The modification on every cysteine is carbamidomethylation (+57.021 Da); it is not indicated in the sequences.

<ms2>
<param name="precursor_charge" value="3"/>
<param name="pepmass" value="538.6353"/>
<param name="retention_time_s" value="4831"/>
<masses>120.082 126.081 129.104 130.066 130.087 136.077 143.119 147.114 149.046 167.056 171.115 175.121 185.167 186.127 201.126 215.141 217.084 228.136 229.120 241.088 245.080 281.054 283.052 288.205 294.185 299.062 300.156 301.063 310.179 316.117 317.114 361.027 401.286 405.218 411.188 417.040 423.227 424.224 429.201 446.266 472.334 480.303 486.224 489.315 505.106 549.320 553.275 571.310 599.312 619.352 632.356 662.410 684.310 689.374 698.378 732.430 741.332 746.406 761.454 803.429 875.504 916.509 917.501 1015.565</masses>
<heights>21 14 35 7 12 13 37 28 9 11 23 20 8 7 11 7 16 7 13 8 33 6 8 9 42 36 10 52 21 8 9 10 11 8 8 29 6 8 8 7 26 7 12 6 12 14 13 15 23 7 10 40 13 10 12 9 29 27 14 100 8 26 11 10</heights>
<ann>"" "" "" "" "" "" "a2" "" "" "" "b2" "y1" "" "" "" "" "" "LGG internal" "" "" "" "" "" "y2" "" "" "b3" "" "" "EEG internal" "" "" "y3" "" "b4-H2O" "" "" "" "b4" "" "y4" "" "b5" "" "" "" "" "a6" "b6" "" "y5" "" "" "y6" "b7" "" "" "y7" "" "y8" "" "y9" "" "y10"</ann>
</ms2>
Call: AVEEGIVLGGGCALLR
ID confidence: near certain, 99%
PTMs: only the fixed ones
Chemical formula: C69H120N20O22S
Mass error: +14.5 ppm
Share of listed intensity explained: 38%
Bond coverage: 14 of 15
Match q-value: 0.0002
Source protein: 60 kDa heat shock protein, mitochondrial (HSPD1, P10809)
Species: Homo sapiens
Cleavage: one end was not made by the enzyme
Order not shown by the fragments: A1-V2

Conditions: The sample analysed here came from Homo sapiens. Recorded for this sample: strain: HK-2; material: cells. The protease here was trypsin. Fragmentation was carried out by HCD, with Q Exactive as the instrument.